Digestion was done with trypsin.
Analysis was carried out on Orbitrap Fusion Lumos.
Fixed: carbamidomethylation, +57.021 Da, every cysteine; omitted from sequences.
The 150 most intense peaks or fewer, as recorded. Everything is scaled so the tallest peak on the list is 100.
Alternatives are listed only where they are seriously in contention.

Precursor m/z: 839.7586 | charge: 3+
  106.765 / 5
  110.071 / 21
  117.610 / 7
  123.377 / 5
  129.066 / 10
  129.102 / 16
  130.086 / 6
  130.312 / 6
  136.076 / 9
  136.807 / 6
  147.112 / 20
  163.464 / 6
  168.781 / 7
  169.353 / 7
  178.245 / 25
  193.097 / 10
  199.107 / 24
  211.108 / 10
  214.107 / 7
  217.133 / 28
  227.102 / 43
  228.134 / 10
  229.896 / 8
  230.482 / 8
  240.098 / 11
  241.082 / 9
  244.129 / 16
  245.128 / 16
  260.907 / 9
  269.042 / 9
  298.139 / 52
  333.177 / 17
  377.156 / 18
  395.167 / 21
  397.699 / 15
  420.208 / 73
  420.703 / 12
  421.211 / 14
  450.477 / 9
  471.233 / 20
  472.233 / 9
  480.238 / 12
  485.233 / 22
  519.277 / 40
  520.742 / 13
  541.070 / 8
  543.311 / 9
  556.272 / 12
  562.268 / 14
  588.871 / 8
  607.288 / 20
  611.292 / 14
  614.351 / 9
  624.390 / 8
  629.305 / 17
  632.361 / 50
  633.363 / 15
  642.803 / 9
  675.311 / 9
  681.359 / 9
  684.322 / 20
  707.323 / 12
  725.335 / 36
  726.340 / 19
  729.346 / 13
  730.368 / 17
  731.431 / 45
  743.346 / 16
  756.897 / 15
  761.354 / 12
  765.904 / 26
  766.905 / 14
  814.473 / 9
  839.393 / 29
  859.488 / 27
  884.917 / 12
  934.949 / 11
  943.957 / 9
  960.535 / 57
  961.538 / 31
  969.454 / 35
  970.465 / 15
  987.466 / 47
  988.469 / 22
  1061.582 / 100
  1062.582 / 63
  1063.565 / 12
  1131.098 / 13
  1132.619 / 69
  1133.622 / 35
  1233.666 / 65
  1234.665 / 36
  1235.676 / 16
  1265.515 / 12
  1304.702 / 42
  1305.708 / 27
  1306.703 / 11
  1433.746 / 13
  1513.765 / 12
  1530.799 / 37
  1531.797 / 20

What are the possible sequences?
- EQHGKYPFPEATATTQVLVSGEK - high, 99%

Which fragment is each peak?
y(10)+ at 1061.582; y(4)+ at 420.208; y(11)+ at 1132.619; y(12)+ at 1233.666; y(10)+ isotope at 1062.582; y(9)+ at 960.535; int. PEA at 298.139; y(6)+ at 632.361; b(8)+ at 987.466; y(7)+ at 731.431; int. PE at 227.102; y(13)+ at 1304.702; y(5)+ at 519.277; y(15)+ at 1530.799; y(12)+ isotope at 1234.665; b(6)-H2O+ at 725.335; b(8)-H2O+ at 969.454; y(11)+ isotope at 1133.622; y(9)+ isotope at 961.538; int. PF-CO at 217.133; y(8)+ at 859.488; y(13)+ isotope at 1305.708; y(15)++ at 765.904; int. PE-CO at 199.107; b(8)+ isotope at 988.469; b(8)-H2O++ at 485.233; b(3)+ at 395.167; imm(H) at 110.071; y(15)+ isotope at 1531.797; b(12)-H2O++ at 684.322; b(10)++ at 607.288; y(1)+ at 147.112; b(6)-H2O+ isotope at 726.340; b(3)-H2O+ at 377.156; y(3)+ at 333.177; int. PF at 245.128; int. ATA at 244.129; b(6)+ at 743.346; y(12)+ 2nd isotope at 1235.676; y(1)-H2O+ at 129.102; b(8)-H2O+ isotope at 970.465; y(6)+ isotope at 633.363; y(15)-H2O++ at 756.897; b(5)-H2O+ at 562.268; y(4)+ isotope at 421.211; y(14)+ at 1433.746; b(7)++ at 420.703; b(16)-H2O++ at 884.917; y(15)-NH3+ at 1513.765; b(2)-H2O+ at 240.098; y(13)+ 2nd isotope at 1306.703; b(17)-NH3++ at 934.949; int. QV at 228.134; imm(Y) at 136.076; y(6)-H2O+ at 614.351; b(11)++ at 642.803; b(2)-NH3+ at 241.082; y(1)-NH3+ at 130.086